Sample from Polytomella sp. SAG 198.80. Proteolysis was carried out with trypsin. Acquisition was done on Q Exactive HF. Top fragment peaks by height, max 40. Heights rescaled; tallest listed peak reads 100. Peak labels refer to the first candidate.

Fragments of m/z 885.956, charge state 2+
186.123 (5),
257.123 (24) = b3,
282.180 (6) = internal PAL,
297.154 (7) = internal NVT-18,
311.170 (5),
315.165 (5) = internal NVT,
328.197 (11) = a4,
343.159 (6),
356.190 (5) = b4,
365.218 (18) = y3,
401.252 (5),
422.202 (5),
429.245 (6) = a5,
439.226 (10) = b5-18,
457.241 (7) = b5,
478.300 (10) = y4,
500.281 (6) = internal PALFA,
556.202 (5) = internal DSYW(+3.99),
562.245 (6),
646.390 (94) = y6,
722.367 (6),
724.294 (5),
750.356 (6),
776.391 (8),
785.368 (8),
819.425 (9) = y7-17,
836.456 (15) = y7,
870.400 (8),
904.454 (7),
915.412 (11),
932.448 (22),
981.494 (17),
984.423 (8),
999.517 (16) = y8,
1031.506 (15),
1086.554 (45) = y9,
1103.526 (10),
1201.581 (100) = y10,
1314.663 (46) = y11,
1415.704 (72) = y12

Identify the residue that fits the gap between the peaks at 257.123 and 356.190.
That is a gap of 99.067, so it matches valine (V) (residue mass 99.068).

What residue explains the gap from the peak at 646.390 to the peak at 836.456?
The step is 190.066; tryptophan (W) with oxidation to kynurenine has residue mass 190.074 and matches it.

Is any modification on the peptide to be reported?
Yes. Mods: oxidation to kynurenine on W10.

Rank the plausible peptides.
AANVTIDSYW(+3.99)PALFAK (90%)

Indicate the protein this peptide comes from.
60S acidic ribosomal protein P1 (PPAR00522_LOCUS18494, A0A7S0VDF7, Polytomella parva), residues 58 to 73.

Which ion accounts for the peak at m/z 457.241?
The peak at m/z 457.241 is the ion b5, which here means the first 5 residues (AANVT), charge 1+.